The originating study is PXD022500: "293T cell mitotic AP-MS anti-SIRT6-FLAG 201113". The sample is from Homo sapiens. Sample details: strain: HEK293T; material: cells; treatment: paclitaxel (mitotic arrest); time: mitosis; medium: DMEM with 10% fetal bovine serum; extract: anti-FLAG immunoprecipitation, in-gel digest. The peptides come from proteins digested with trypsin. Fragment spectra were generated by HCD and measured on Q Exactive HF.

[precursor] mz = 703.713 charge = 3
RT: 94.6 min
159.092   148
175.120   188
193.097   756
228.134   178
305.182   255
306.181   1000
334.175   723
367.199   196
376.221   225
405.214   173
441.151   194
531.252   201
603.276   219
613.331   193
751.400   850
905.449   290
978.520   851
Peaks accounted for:
193.097 a(1)
228.134 internal-IN
305.182 y(3)
306.181 a(2)
334.175 b(2)
367.199 y(7)-H2O++
376.221 y(4)
405.214 b(3)
531.252 b(5)-H2O
751.400 y(7)
905.449 b(9)
978.520 y(9)
Likeliest peptide: (cam)-YLASGAIDGIINIFDIATGK (prob. 40%)
Precursor neutral mass: 2108.117 Da